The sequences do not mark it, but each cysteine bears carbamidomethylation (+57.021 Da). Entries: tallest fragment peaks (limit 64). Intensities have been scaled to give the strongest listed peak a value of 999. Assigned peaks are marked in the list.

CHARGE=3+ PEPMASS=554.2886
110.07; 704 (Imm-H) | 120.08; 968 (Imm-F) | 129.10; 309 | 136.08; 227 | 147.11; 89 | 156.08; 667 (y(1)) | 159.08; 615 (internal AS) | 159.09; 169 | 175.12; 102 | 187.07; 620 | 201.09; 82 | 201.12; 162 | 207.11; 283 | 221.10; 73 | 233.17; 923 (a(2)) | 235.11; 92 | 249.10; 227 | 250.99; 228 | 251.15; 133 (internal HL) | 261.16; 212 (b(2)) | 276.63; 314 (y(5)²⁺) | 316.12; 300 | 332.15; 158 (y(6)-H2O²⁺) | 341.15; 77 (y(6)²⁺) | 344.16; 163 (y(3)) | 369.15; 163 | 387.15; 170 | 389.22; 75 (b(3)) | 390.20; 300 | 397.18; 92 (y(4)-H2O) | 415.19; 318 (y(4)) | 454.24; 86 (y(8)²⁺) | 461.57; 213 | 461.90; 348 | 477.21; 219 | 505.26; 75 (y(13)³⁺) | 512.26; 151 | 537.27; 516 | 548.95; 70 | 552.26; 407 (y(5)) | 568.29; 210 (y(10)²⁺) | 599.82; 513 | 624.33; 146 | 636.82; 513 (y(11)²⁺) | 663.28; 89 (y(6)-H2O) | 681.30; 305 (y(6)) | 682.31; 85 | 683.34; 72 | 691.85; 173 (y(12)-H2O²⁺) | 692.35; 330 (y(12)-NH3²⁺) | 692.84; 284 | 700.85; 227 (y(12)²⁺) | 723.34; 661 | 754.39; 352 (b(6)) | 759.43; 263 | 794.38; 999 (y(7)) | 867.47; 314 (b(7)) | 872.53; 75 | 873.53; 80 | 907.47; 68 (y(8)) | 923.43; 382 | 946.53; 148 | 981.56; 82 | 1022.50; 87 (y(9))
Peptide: FIQHLDLIEHASTH
Chance of being right: 99%
PTMs: none
Molecular formula: C75H113N21O22
Error: +4.2 ppm
Matched intensity: 55%
Bond coverage: 12 of 13
Protein match: Zinc finger and SCAN domain-containing protein 26 (ZSCAN26, Q16670)
Measured neutral mass: 1659.844 Da
Order not fixed by the main ion series: S12-T13

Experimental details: The sample derives from Homo sapiens. Fragmentation was carried out by HCD.